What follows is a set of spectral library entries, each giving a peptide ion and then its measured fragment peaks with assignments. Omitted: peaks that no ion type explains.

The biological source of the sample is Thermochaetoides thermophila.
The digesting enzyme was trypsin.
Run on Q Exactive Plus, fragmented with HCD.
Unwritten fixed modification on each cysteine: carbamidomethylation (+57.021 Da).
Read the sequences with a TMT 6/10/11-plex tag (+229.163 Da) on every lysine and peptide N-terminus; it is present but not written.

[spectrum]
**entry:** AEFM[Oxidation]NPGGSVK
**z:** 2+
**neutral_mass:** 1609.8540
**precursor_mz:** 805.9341
#m/e, RelativeIntensity, annotation
230.169, 15, cleaved tag
273.211, 2, a1+
301.206, 4, b1+
376.274, 10, y1+
402.255, 2, a2+
430.249, 8, b2+
475.343, 3, y2+
549.322, 9, a3+
562.374, 2, y3+
577.316, 5, b3+
619.397, 2, y4+
660.353, 3, b4-CH4SO+
676.419, 2, y5+
724.352, 2, b4+
773.472, 19, y6+
773.933, 100, p-CH4SO++
796.929, 2, p-H2O++
797.423, 4, p-NH3++
838.397, 4, b5+
887.519, 5, y7+
970.555, 5, y8-CH4SO+
1072.518, 2, b9-CH4SO+
1117.614, 4, y9-CH4SO+
1246.657, 2, y10-CH4SO+
Confidence: very strong

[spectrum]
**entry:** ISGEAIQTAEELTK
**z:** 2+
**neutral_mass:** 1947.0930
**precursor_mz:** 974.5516
#m/e, RelativeIntensity, annotation
230.170, 100, cleaved tag
315.258, 30, a1+
343.253, 46, b1+
376.274, 64, y1+
430.284, 20, b2+
477.322, 34, y2+
588.353, 11, a4+
590.407, 29, y3+
616.350, 49, b4+
687.385, 55, b5+
719.448, 24, y4+
800.471, 50, b6+
848.492, 23, y5+
919.529, 27, y6+
928.529, 42, b7+
965.546, 32, p-H2O++
966.048, 48, p-H2O++ isotope
1020.575, 35, y7+
1029.573, 18, b8+
1131.610, 11, y8-NH3+
1148.631, 38, y8+
1229.658, 19, b10+
1261.707, 14, y9+
1332.755, 16, y10+
1358.697, 19, b11+
1518.819, 11, y12+
1605.849, 25, y13+
Confidence: very strong